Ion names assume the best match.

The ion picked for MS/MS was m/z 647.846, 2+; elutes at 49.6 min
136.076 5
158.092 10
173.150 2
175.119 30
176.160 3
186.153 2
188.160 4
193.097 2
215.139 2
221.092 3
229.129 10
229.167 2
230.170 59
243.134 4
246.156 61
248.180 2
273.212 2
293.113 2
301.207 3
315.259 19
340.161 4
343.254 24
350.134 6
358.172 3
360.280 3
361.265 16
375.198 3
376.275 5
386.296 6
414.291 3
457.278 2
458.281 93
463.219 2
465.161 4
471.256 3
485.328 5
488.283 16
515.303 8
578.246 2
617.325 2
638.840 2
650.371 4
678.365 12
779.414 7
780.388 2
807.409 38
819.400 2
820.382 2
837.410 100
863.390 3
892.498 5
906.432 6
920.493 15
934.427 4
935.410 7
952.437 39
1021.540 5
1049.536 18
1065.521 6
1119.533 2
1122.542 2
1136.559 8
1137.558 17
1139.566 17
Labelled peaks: y1 +R = 175.119, y2 +A = 246.156, y3 +E = 375.198, y4 +L = 488.283, y5 +E = 617.325, y6 +Y = 780.388, y7 +G = 837.410, y8 +D = 952.437, b1 +[+229.1629]-L = 343.254, b2 +D = 458.281, b3 +G = 515.303, b4 +Y = 678.365, b5 +E = 807.409, b6 +L = 920.493, b7 +E = 1049.536, y1-17 = 158.092, y2-17 = 229.129, y3-17 = 358.172, y4-17 = 471.256, y7-18 = 819.400, y7-17 = 820.382, y8-18 = 934.427, y8-17 = 935.410, a1 = 315.259, a4 = 650.371, a5 = 779.414, a6 = 892.498, a7 = 1021.540, p-18^2+ = 638.840, int GY-28 = 193.097, int EL-28 = 215.139, int GY = 221.092, int EL = 243.134, int YE = 293.113, int GYE = 350.134, int GYEL = 463.219, int DGYE = 465.161, imm. Y = 136.076, whole tag = 230.170
Proposed peptides:
  [+229.1629]-LDGYELEAR [firm]
Calculated monoisotopic mass: 1293.6768 Da; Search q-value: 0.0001; Protein's organism: Drosophila melanogaster; Measured neutral mass: 1293.677 Da

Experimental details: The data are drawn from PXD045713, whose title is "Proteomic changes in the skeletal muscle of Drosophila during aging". Species sampled: Drosophila melanogaster. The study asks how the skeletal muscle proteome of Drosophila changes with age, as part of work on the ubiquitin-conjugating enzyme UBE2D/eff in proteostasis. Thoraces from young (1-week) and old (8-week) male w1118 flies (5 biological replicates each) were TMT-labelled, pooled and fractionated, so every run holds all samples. Recorded for this sample: run type: fraction series; strain: w1118; material: thorax (skeletal muscle), male; mixed conditions: age 1 week and 8 weeks; fraction: 6. The peptides come from proteins digested with trypsin. The spectra come from Orbitrap Fusion, and fragmentation was by HCD.